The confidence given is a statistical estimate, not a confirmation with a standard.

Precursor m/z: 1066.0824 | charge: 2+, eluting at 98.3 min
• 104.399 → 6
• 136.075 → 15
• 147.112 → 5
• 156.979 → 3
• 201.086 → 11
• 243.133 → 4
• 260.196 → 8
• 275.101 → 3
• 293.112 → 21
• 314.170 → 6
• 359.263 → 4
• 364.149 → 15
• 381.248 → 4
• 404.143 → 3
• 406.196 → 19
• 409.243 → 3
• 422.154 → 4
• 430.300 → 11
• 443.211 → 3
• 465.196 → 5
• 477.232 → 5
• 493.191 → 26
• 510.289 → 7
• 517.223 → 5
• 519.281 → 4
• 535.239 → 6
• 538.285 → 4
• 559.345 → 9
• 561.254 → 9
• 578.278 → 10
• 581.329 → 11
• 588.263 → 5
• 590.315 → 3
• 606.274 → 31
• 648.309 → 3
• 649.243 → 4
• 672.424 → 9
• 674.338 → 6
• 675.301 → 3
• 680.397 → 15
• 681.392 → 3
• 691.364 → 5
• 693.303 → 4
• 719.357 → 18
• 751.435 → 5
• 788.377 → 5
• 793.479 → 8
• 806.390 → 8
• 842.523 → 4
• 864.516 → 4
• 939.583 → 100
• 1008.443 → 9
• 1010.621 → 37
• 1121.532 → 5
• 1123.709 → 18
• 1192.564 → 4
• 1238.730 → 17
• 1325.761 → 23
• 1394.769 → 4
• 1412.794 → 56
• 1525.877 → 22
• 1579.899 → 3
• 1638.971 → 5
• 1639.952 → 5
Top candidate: AEYELLSSDLAPGLLEAVIK
Probability correct: 0.99
Molecular formula: C97H159N21O32 | Error: +2.0 ppm | Share of listed intensity explained: 85% | Cleavages seen: 17 of 19 | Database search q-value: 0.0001 | Order not shown by the fragments: A1-E2, G13-L14
Marked peaks: 136.075 (Y immonium), 147.112 (y1), 201.086 (b2), 243.133 (int EL), 260.196 (y2), 275.101 (int EY-18), 293.112 (int EY), 314.170 (int LEA), 359.263 (y3), 364.149 (b3), 381.248 (int PGLL), 404.143 (int EYE-18), 406.196 (int YEL), 422.154 (int EYE), 430.300 (y4), 465.196 (a4), 493.191 (b4), 510.289 (int PGLLE), 519.281 (int YELL), 535.239 (int EYEL), 559.345 (y5), 578.278 (a5), 581.329 (int PGLLEA), 588.263 (b5-18), 606.274 (b5), 672.424 (y6), 691.364 (a6), 719.357 (b6), 788.377 (b7-18), 806.390 (b7), 842.523 (y8), 939.583 (y9), 1008.443 (b9), 1010.621 (y10), 1121.532 (b10), 1123.709 (y11), 1192.564 (b11), 1238.730 (y12), 1325.761 (y13), 1412.794 (y14), 1525.877 (y15), 1638.971 (y16)

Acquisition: Source organism: Marchantia polymorpha. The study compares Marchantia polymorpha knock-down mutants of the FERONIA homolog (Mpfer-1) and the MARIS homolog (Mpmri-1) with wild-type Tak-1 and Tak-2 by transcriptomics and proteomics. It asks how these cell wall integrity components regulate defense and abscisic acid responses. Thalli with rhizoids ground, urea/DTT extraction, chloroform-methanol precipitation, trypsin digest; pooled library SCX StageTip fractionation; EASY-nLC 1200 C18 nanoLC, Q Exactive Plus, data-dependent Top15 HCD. Sample details: run type: fraction series; material: thallus with rhizoids; pooled conditions: Tak-1, Tak-2, Mpfer-1, Mpmri-1; extract: strong cation exchange fractionation; fraction: SCX fraction 6. Digest: trypsin. Spectra were acquired by HCD fragmentation; the instrument was Q Exactive Plus.